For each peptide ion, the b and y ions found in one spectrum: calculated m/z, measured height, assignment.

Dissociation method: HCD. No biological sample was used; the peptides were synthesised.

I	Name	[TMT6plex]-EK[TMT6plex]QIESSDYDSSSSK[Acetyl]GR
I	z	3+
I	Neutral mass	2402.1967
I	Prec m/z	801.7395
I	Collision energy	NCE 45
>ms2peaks
175.119,51 = y1;
232.140,18 = y2;
358.739,20 = b2++;
359.213,40 = b1;
402.246,16 = y3;
422.768,60 = b3++;
479.310,24 = b4++;
489.278,14 = y4;
543.832,46 = b5++;
576.310,13 = y5;
587.348,19 = b6++;
630.864,8 = b7++;
663.342,18 = y6;
688.377,60 = b8++;
716.471,10 = b2;
750.374,100 = y7;
827.422,22 = b10++;
844.529,16 = b3;
865.401,19 = y8;
1028.464,30 = y9;
1086.656,7 = b5;
1317.555,13 = y12

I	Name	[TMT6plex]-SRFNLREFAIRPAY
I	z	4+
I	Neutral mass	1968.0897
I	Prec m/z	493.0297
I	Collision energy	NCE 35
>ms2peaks
182.081,60 = y1;
237.155,40 = b2++;
335.205,40 = b6+++;
350.171,40 = y3;
367.711,20 = b4++;
378.219,40 = b7+++;
424.253,20 = b5++;
450.921,100 = b9+++;
488.616,60 = b10+++;
506.272,40 = y4;
618.348,20 = y10++;
619.356,80 = y5;
620.372,20 = b3;
675.878,20 = b9++;
690.393,40 = y6;
837.462,20 = y7

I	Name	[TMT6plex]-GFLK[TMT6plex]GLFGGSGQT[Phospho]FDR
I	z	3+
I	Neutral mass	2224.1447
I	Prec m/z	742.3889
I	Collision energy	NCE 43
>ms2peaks
175.119,100 = y1;
287.192,25 = b1;
290.146,9 = y2;
434.260,37 = b2;
437.214,17 = y3;
452.805,11 = b4++;
481.315,29 = b5++;
537.857,40 = b6++;
547.344,22 = b3;
611.392,15 = b7++;
639.902,10 = b8++;
668.413,15 = b9++;
711.929,9 = b10++;
740.440,13 = b11++;
804.469,13 = b12++;
904.602,4 = b4

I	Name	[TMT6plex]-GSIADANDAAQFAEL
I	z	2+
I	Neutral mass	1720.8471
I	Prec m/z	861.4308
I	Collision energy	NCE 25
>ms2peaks
261.145,16 = y2;
332.182,9 = y3;
374.224,4 = b2;
479.250,22 = y4;
487.308,11 = b3;
607.309,13 = y5;
673.372,31 = b5;
678.346,4 = y6;
744.409,27 = b6;
858.452,24 = b7;
973.479,38 = b8;
1044.516,60 = b9;
1115.553,100 = b10;
1243.612,82 = b11;
1390.680,18 = b12;
1461.717,11 = b13

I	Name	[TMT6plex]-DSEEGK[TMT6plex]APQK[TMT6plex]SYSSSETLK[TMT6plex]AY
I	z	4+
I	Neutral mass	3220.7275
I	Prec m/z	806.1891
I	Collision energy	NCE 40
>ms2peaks
182.081,13 = y1;
253.118,5 = y2;
345.197,100 = b1;
432.229,24 = b2;
552.800,56 = b6++;
561.272,37 = b3;
586.672,11 = b10+++;
588.319,41 = b7++;
610.376,49 = y3;
615.682,10 = b11+++;
636.845,5 = b8++;
670.037,10 = b12+++;
690.314,30 = b4;
699.047,10 = b13+++;
700.875,11 = b9++;
723.460,21 = y4;
728.058,7 = b14+++;
747.336,11 = b5;
757.069,7 = b15+++;
800.083,17 = b16+++;
824.508,22 = y5;
833.765,13 = b17+++;
844.814,6 = y17+++;
871.460,3 = b18+++;
879.504,5 = b10++;
911.504,6 = y12++;
923.020,2 = b11++;
953.551,8 = y6;
959.853,3 = y20+++;
975.533,3 = y13++;
1004.551,5 = b12++;
1024.059,11 = y14++;
1040.583,10 = y7;
1048.067,3 = b13++;
1059.578,6 = y15++;
1104.594,13 = b6;
1127.615,11 = y8;
1135.099,2 = b15++;
1175.631,11 = b7;
1199.621,6 = b16++;
1214.647,13 = y9;
1250.145,3 = b17++;
1377.710,5 = y10;
1464.742,5 = y11

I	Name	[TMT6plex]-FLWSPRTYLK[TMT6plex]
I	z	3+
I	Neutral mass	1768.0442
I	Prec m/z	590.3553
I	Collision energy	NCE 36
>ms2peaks
326.715,2 = y3++;
376.276,81 = y1;
377.239,55 = b1;
455.290,2 = y5++;
489.360,73 = y2;
490.323,62 = b2;
503.816,30 = y6++;
508.798,41 = b6++;
547.332,23 = y7++;
559.321,9 = b7++;
640.372,37 = y8++;
652.423,49 = y3;
676.402,58 = b3;
696.914,60 = y9++;
753.471,74 = y4;
763.434,100 = b4;
860.487,2 = b5;
1006.625,4 = y6;
1093.657,6 = y7;
1279.736,2 = y8;
1392.820,3 = y9;
1393.783,4 = b9

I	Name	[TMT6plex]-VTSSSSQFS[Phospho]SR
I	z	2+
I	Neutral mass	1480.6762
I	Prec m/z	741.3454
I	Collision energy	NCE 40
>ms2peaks
175.119,100 = y1;
262.151,40 = y2;
329.239,85 = b1;
430.286,30 = b2;
517.318,26 = b3;
604.350,33 = b4;
691.382,42 = b5;
778.414,37 = b6;
906.473,41 = b7

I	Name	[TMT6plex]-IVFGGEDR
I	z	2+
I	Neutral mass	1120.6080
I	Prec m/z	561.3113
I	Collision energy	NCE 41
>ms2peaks
175.119,100 = y1;
290.146,29 = y2;
343.254,34 = b1;
442.323,20 = b2;
476.210,1 = y4;
533.231,4 = y5;
589.391,5 = b3;
646.413,4 = b4;
680.300,6 = y6;
703.434,6 = b5;
779.368,9 = y7;
832.477,3 = b6;
947.504,4 = b7

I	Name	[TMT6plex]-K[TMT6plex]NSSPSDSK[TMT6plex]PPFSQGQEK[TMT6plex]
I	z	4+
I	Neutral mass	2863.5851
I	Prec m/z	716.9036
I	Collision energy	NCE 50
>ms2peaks
294.218,12 = b1++;
351.239,22 = b2++;
376.276,100 = y1;
394.755,23 = b3++;
438.271,20 = b4++;
505.318,54 = y2;
530.314,7 = b6++;
540.317,8 = b9+++;
587.428,36 = b1;
587.827,43 = b7++;
623.835,3 = y9++;
633.377,17 = y3;
690.398,71 = y4;
701.471,26 = b2;
788.503,17 = b3;
809.972,4 = b9++;
818.457,11 = y5;
858.498,3 = b10++;
875.535,23 = b4;
905.489,27 = y6;
1052.557,10 = y7;
1059.620,3 = b6;
1149.610,13 = y8;
1174.647,27 = b7;
1246.663,11 = y9;
1261.679,8 = b8

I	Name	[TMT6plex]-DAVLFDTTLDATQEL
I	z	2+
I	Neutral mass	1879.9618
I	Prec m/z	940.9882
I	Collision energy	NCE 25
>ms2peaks
132.102,17 = y1;
261.145,12 = y2;
345.197,14 = b1;
389.203,32 = y3;
490.251,29 = y4;
515.303,62 = b3;
628.387,83 = b4;
775.455,86 = b5;
890.482,83 = b6;
991.530,55 = b7;
1092.578,56 = b8;
1205.661,64 = b9;
1320.688,85 = b10;
1391.726,100 = b11;
1492.773,48 = b12

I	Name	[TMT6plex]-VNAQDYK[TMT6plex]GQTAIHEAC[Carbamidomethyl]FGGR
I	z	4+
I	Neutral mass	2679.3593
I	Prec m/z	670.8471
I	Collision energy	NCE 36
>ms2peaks
175.119,9 = y1;
289.162,5 = y3;
329.239,9 = b1;
436.230,11 = y4;
443.282,11 = b2;
467.203,56 = y8++;
514.319,9 = b3;
523.745,5 = y9++;
559.264,2 = y10++;
596.261,24 = y5;
629.016,15 = b13+++;
639.366,55 = b7++;
641.995,9 = y15+++;
667.298,67 = y6;
667.877,13 = b8++;
672.030,13 = b14+++;
695.709,5 = b15+++;
731.906,22 = b9++;
757.404,38 = b5;
782.430,38 = b10++;
796.341,76 = y7;
817.949,100 = b11++;
874.491,78 = b12++;
920.468,4 = b6;
933.400,58 = y8;
1046.484,13 = y9;
1117.521,5 = y10;
1218.568,4 = y11;
1403.648,2 = y13